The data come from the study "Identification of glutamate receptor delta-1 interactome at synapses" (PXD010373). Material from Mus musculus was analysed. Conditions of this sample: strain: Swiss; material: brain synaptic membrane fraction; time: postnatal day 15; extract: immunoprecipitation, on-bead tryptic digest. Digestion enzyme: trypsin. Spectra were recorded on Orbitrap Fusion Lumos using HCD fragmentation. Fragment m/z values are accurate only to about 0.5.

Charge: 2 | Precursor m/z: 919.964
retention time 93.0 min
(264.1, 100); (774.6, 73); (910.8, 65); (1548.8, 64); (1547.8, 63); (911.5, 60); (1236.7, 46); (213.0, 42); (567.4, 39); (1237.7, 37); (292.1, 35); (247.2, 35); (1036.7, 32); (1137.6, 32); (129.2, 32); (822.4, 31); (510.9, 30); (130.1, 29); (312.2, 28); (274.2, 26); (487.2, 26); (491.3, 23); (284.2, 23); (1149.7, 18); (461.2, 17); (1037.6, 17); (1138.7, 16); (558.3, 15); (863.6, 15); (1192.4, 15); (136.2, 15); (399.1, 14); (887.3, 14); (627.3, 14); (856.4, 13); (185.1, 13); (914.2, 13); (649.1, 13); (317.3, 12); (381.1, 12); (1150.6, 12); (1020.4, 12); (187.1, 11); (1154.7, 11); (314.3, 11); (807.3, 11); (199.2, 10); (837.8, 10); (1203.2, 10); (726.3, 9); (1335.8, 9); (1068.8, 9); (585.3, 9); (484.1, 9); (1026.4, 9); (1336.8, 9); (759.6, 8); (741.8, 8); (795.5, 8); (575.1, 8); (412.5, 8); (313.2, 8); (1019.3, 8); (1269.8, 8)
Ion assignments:
- 317.3: y3 +LGK
- 491.3: y5 +SS
- 822.4: y8 +SML
- 461.2: y9 2+ +V
- 1036.7: y10 +D
- 1149.7: y11 +L
- 1236.7: y12 +S
- 1335.8: y13 +V
- 1547.8: y15 +PD
- 774.6: y15 2+
- 856.4: y16 2+ +Y
- 292.1: b2 +QY
- 187.1: y2-NH3
- 1019.3: y10-NH3
- 274.2: b2-H2O
- 487.2: b4-NH3
- 585.3: b5-H2O
- 264.1: a2
- 910.8: parent-H2O 2+
- 136.2: imm(Y)
- 1037.6: y10 M+1
- 1150.6: y11 M+1
- 1237.7: y12 M+1
- 1336.8: y13 M+1
- 1548.8: y15 M+1
Putative IDs:
1. QYPDVSLDVSMLSSLGK (0.99)
PTMs: none | Explained intensity: 54% | Bonds covered: 10 of 16 | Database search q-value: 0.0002 | Protein: Bromodomain-containing protein 9 (Brd9, Q3UQU0) | Organism: Mus musculus | Neutral mass: 1837.913 Da | Order not fixed by the main ion series: P3-D4, S10-L12, L15-K17